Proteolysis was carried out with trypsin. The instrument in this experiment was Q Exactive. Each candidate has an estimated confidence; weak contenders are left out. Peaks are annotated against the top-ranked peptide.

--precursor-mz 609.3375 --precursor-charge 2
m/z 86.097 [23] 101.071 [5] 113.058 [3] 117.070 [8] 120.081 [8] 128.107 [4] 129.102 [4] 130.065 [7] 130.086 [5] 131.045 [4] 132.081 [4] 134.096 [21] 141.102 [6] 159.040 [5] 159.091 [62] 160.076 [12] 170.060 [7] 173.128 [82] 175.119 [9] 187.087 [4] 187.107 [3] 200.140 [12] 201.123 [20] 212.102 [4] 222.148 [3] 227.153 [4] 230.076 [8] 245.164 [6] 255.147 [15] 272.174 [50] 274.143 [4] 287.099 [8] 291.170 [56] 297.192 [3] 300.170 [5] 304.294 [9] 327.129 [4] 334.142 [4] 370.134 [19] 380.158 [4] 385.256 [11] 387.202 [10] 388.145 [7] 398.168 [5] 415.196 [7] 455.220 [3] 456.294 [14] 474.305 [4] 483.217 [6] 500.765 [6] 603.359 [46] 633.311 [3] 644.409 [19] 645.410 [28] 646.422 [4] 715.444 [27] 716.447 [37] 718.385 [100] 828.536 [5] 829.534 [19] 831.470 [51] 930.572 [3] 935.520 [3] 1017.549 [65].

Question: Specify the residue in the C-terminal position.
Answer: R, that is, arginine.

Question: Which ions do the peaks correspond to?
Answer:
86.097 → imm L/I
120.081 → imm F
159.091 → imm W
173.128 → a2
175.119 → y1
201.123 → b2
255.147 → y2-NH3
272.174 → y2
300.170 → int. WI
334.142 → int. DFA
385.256 → y3
387.202 → b3
415.196 → int. WID
456.294 → y4
500.765 → y8-NH3^2+
603.359 → y5
718.385 → y6
831.470 → y7
1017.549 → y8

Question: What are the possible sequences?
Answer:
1) TVWIDFALPR (99%)

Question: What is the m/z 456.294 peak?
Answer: The signal at m/z 456.294 is annotated y4: the last 4 residues (ALPR), charge 1+.

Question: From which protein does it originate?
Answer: RNA recognition motif-containing protein (TGGT1_291930, S7W432), residues 627 to 636.

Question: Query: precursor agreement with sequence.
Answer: The theoretical value, m/z 609.3375, yields a relative error of 0.0 ppm.

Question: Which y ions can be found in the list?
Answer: y1, y2, y3, y4, y5, y6, y7 and y8.